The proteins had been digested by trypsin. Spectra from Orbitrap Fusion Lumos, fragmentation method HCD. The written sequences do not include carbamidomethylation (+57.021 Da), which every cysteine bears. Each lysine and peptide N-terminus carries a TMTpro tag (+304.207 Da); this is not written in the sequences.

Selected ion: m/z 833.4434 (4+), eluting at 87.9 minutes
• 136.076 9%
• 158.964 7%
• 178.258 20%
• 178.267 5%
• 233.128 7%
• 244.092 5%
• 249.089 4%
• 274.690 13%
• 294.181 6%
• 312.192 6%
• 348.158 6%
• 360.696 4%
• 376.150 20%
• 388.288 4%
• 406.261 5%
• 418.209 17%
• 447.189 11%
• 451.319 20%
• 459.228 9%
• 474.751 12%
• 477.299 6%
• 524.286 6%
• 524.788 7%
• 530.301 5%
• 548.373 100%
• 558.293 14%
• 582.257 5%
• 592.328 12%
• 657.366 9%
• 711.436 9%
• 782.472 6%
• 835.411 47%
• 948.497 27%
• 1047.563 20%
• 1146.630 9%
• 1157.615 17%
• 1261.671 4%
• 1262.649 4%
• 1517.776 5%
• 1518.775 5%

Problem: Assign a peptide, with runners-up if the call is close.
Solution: TADQDLVVDAGQPLTM[+15.9949]VVPYDAYPK
Reliability: 99%
Alternatives: n/a

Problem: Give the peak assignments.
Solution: 136.076 -> imm Y, 244.092 -> int(DQ), 249.089 -> int(TM[+15.9949]), 274.690 -> y2++, 294.181 -> int(PLT-H2O), 312.192 -> int(PLT), 348.158 -> int(TM[+15.9949]V), 376.150 -> int(PYD), 406.261 -> b1, 447.189 -> int(PYDA), 451.319 -> y1, 459.228 -> int(PLTM[+15.9949]), 477.299 -> b2, 548.373 -> y2, 558.293 -> int(PLTM[+15.9949]V), 592.328 -> b3, 657.366 -> int(PLTM[+15.9949]VV), 711.436 -> y3, 782.472 -> y4, 835.411 -> b5, 948.497 -> b6, 1047.563 -> b7, 1146.630 -> b8, 1157.615 -> y7, 1517.776 -> b12, 1518.775 -> b12 M+1

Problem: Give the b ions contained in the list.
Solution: b1, b2, b3, b5, b6, b7, b8 and b12.

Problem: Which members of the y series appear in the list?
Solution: y1, y2, y3, y4 and y7.

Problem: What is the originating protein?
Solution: Titin (Ttn, A2ASS6), residues 14793 to 14817.